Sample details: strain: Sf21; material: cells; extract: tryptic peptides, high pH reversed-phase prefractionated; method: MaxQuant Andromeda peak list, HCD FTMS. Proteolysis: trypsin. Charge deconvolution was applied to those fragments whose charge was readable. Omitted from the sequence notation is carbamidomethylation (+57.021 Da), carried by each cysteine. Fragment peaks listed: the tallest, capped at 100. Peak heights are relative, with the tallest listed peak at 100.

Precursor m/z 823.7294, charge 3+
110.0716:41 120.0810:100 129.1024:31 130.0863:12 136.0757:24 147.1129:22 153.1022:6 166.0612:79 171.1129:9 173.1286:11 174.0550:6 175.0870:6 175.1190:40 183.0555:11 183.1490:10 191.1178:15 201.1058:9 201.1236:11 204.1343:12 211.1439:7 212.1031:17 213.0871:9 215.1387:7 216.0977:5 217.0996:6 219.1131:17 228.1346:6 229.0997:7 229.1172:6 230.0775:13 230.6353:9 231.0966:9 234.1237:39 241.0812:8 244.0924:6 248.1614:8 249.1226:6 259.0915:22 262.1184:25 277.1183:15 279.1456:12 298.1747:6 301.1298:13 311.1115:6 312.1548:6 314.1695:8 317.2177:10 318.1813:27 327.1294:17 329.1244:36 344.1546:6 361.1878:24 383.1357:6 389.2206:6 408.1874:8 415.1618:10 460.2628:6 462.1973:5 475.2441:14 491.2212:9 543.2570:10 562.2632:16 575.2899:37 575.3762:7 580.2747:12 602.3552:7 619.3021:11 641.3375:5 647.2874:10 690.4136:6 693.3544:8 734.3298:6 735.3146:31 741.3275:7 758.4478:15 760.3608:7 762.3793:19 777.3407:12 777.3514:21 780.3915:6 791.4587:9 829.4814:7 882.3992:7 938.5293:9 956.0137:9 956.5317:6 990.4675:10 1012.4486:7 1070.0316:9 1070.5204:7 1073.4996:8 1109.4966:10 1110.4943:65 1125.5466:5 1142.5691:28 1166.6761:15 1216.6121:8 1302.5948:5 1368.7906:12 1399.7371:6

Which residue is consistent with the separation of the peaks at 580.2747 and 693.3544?
The separation is 113.0797, consistent with leucine or isoleucine (L/I) at residue mass 113.0841.

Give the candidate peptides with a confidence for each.
* (fo)-HLETALSPLLNDM(ox)TELGDHYR (85%)

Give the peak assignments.
110.07 = Imm-H | 136.08 = Imm-Y | 166.06 = b1 | 175.12 = y1 | 279.15 = b2 | 298.17 = int(LSP) | 408.19 = b3 | 475.24 = y3 | 491.22 = b4-H2O | 562.26 = b5-H2O | 580.27 = b5 | 647.29 = y5 | 693.35 = b6 | 760.36 = y6 | 762.38 = b7-H2O | 780.39 = b7 | 990.47 = y8 | 1073.50 = y9-CH4SO

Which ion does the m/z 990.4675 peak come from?
The peak at m/z 990.4675 is assigned to y8, which represents the last 8 residues (TELGDHYR), charge 1+.